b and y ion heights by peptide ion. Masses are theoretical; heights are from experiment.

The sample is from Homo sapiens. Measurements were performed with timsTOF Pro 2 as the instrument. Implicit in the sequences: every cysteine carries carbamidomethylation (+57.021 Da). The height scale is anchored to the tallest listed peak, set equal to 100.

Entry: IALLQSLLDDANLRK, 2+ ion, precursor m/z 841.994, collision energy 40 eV
	298.213 39 <b3+>
	411.297 36 <b4+>
	416.298 41 <y3+>
	530.341 33 <y4+>
	539.355 39 <b5+>
	601.378 72 <y5+>
	626.387 30 <b6+>
	716.405 39 <y6+>
	739.471 48 <b7+>
	831.432 51 <y7+>
	852.555 58 <b8+>
	944.516 100 <y8+>
	967.582 54 <b9+>
	1057.600 59 <y9+>
	1144.632 53 <y10+>
	1272.691 9 <y11+>
	1385.775 22 <y12+>
	1498.859 40 <y13+>

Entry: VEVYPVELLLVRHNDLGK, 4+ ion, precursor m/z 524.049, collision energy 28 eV
	204.134 28 <y2+>
	229.118 42 <b2+>
	317.218 41 <y3+>
	328.187 91 <b3+>
	420.228 28 <y7++>
	432.245 33 <y4+>
	469.762 45 <y8++>
	491.250 60 <b4+>
	526.304 41 <y9++>
	546.288 34 <y5+>
	582.846 57 <y10++>
	588.303 56 <b5+>
	639.388 73 <y11++>
	683.347 23 <y6+>
	687.371 31 <b6+>
	703.909 100 <y12++>
	753.444 34 <y13++>
	801.970 87 <y14++>
	816.414 23 <b7+>
	839.448 22 <y7+>
	883.502 35 <y15++>
	929.498 11 <b8+>
	938.517 12 <y8+>
	1042.582 17 <b9+>
	1051.601 15 <y9+>
	1164.685 12 <y10+>
	1277.769 21 <y11+>
	1505.880 24 <y13+>

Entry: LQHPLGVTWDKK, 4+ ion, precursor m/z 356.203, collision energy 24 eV
	275.208 100 <y2+>
	339.184 68 <y5++>
	379.209 69 <b3+>
	390.235 38 <y3+>
	576.314 38 <y4+>
	646.367 51 <b6+>
	677.362 59 <y5+>
	833.452 45 <y7+>
	946.536 83 <y8+>

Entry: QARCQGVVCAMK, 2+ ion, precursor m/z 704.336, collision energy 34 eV
	349.190 100 <y3+>
	509.221 75 <y4+>
	608.289 65 <y5+>
	701.315 50 <b6+>
	800.383 59 <b7+>
	1052.469 77 <y9+>
	1059.482 32 <b9+>
	1130.519 65 <b10+>
	1261.560 27 <b11+>

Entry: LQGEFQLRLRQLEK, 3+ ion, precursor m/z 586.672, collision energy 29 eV
	242.150 31 <b2+>
	517.298 23 <y4+>
	528.338 34 <y8++>
	543.309 100 <b9++>
	575.282 56 <b5+>
	592.367 49 <y9++>
	665.901 43 <y10++>
	730.423 42 <y11++>
	758.933 86 <y12++>
	806.452 26 <b13++>
	822.963 90 <y13++>
	972.526 20 <b8+>

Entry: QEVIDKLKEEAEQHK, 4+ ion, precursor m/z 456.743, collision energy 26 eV
	284.172 54 <y2+>
	412.230 54 <y3+>
	556.291 61 <y9++>
	612.310 38 <y5+>
	620.338 69 <y10++>
	677.852 100 <y11++>
	734.394 14 <y12++>
	741.353 43 <y6+>
	870.395 37 <y7+>
	998.490 64 <y8+>
	1111.574 53 <y9+>